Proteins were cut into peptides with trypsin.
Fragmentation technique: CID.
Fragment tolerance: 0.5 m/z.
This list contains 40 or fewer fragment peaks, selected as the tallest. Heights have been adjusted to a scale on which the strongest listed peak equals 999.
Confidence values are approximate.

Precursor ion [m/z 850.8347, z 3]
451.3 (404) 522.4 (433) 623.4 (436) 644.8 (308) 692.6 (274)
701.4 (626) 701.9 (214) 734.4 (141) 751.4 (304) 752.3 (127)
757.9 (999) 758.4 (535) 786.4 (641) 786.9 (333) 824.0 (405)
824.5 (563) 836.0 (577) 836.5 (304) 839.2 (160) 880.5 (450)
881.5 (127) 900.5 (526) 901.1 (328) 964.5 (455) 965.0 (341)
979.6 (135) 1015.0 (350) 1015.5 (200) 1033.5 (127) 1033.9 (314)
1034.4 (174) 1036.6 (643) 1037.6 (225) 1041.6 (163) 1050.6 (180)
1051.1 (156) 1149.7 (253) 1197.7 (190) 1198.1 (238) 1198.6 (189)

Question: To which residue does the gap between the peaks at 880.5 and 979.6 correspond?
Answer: A difference of 99.1 is observed; it matches valine (V), residue mass 99.1.

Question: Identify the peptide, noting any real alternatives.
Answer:
1. [+304.2071]-K[+304.2071]TEGYTIIGVEQTAK[+304.2071] (0.99)

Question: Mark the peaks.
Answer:
451.3,y1
522.4,y2
623.4,y3
644.8,b6 2+
692.6,b7-H2O 2+
701.4,b7 2+
734.4,y4-NH3
751.4,y4
752.3,y4 13C
757.9,b8 2+
786.4,b9 2+
836.0,b10 2+
880.5,y5
881.5,y5 13C
900.5,b11 2+
964.5,b12 2+
979.6,y6
1015.0,b13 2+
1036.6,y7
1037.6,y7 13C
1041.6,b14-H2O 2+
1050.6,b14 2+
1149.7,y8

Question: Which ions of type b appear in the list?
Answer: b6, b7, b8, b9, b10, b11, b12, b13 and b14.